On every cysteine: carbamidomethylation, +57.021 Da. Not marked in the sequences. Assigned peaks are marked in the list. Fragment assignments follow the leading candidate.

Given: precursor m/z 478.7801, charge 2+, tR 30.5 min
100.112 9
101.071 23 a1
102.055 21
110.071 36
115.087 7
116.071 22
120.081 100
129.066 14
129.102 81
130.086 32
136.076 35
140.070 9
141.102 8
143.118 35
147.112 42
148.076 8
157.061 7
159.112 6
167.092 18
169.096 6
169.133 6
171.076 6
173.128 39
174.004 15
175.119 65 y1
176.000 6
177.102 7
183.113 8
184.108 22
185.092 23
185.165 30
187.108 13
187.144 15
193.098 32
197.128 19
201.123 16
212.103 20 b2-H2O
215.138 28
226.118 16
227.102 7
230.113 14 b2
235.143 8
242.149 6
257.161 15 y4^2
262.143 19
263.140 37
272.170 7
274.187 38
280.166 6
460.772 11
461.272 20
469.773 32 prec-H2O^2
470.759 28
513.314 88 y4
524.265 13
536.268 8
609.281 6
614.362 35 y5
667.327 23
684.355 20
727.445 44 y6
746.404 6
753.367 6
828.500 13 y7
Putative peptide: QTLTPQLR [98%]
Molecular formula: C41H73N13O13; Theoretical neutral mass: 955.5451 Da; Error: +0.6 ppm; Explained intensity: 25%; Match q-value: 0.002; Precursor neutral mass: 955.546 Da; Order taken from the database: P5-L7

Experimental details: Digested with trypsin. Instrument = Q Exactive; fragmentation = HCD.